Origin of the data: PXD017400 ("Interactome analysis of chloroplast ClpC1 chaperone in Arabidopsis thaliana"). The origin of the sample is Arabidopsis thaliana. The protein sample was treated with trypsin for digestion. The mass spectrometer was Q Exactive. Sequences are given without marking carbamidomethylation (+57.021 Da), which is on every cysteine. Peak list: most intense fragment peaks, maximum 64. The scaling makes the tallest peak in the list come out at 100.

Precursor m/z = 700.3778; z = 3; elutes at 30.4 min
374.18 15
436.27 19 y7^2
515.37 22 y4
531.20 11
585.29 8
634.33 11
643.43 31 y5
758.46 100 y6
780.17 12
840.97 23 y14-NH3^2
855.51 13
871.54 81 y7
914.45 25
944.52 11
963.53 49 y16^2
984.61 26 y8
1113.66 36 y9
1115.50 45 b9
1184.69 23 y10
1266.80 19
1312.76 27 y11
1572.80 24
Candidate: (ac)-MDIEQKQAEIIDQLVKR - secure
Modified residues: acetylation on the N-terminus
Elemental formula: C90H155N25O30S
Calculated monoisotopic mass: 2098.1092 Da
Mass error: +1.1 ppm
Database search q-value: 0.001
Precursor neutral mass: 2098.112 Da
Residues whose order the peaks leave open: D2-K6, L14-R17